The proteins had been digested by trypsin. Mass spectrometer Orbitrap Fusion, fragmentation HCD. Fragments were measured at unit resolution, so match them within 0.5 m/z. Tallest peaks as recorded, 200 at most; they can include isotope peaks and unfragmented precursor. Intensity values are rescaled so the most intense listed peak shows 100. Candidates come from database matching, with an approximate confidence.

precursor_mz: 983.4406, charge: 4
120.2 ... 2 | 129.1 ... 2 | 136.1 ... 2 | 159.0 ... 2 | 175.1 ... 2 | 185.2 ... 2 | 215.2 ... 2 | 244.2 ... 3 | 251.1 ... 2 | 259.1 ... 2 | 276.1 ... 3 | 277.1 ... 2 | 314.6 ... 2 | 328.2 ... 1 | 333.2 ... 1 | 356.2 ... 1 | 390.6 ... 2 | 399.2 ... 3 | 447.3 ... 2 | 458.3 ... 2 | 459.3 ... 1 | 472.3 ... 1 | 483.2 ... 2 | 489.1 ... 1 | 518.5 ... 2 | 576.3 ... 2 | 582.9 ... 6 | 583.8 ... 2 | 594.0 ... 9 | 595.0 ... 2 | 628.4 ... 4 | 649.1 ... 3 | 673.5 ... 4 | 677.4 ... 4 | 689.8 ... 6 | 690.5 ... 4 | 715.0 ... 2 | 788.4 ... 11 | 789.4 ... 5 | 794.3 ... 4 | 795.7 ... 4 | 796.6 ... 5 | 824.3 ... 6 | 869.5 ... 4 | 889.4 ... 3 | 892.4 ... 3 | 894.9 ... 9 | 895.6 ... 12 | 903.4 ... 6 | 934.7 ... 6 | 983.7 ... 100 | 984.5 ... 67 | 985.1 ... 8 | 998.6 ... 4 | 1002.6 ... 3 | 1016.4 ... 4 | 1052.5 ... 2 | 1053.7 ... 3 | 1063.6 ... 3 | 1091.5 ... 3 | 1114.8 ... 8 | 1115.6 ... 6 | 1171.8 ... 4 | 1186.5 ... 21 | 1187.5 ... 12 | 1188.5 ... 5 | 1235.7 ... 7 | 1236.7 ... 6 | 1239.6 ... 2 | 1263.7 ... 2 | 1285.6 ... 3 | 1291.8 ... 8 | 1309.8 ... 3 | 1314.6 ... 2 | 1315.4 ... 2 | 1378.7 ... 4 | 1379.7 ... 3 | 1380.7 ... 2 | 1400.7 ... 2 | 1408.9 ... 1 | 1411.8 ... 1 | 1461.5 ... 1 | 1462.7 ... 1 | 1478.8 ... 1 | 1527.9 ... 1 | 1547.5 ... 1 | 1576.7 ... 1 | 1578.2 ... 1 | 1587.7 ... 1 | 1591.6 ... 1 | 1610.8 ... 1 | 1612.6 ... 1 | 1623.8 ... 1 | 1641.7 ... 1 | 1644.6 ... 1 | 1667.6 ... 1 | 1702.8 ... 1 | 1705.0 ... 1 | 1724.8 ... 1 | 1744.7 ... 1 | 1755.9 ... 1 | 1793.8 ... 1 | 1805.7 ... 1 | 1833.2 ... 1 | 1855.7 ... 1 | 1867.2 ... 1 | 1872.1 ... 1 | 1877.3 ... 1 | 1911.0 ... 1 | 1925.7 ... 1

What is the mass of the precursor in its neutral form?
Evaluating 4 × (m/z − 1.00728) gives 3929.733 Da.

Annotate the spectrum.
m/z 120.2: immonium F
m/z 136.1: immonium Y
m/z 175.1: y1
m/z 244.2: y2-H2O
m/z 251.1: b2
m/z 333.2: y3
m/z 390.6: b7(2+)
m/z 447.3: b8(2+)
m/z 483.2: b9(2+)
m/z 518.5: b10(2+)
m/z 576.3: y5
m/z 582.9: b11(2+)
m/z 594.0: y11(2+)
m/z 689.8: b13(2+)
m/z 788.4: y7
m/z 789.4: y7 iso1
m/z 824.3: b22(3+)
m/z 869.5: b16(2+)
m/z 903.4: y8
m/z 998.6: b18(2+)
m/z 1002.6: y9
m/z 1114.8: b20(2+)
m/z 1186.5: y11
m/z 1187.5: y11 iso1
m/z 1235.7: b22(2+)
m/z 1263.7: b12
m/z 1314.6: y12
m/z 1315.4: y12 iso1
m/z 1378.7: b13
m/z 1379.7: b13 iso1
m/z 1461.5: y13

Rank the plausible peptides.
HLATGHYLAAEVDPDFEEECLEFQPSVDPDQDASR [99%]